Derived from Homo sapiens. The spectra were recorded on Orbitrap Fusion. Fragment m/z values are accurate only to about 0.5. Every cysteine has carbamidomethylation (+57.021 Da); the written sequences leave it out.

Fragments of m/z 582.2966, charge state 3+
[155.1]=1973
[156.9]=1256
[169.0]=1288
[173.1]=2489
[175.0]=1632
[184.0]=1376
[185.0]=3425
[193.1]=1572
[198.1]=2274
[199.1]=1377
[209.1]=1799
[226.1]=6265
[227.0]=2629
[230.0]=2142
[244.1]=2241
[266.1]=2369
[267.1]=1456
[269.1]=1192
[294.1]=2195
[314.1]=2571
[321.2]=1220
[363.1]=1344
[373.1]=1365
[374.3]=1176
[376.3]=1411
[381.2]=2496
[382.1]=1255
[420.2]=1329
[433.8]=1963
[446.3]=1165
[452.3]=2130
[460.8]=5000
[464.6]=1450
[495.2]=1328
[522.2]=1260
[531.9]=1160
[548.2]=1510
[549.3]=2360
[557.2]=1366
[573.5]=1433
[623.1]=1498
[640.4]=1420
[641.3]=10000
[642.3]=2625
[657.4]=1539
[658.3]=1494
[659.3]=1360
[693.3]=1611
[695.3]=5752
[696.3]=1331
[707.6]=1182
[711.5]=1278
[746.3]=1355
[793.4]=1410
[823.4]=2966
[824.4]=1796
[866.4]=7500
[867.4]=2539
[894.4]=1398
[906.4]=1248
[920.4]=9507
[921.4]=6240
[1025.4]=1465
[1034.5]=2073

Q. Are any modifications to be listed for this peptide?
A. Yes, it is modified: a heavy SILAC label on R16.

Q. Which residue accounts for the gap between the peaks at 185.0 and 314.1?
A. They sit 129.1 apart, and that matches glutamate (E) (residue mass 129.0).

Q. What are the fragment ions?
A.
185.0 → y1
314.1 → y2
641.3 → y5
321.2 → y5 2+
866.4 → y7
433.8 → y7 2+
1034.5 → y9
230.0 → b2
920.4 → y8-NH3
693.3 → b7-H2O
642.3 → y5 M+1
867.4 → y7 M+1
921.4 → y8-NH3 M+1

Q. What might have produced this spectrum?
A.
  TQTPPVSPAPQPTEER[Label:13C(6)15N(4)] (prob. 99%)

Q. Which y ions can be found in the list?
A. y1, y2, y5, y7 and y9.

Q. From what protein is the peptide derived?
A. Src substrate cortactin (CTTN, Q14247), residues 399 to 414.

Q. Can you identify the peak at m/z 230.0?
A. That peak, m/z 230.0, is b2: the first 2 residues (TQ), charge 1+.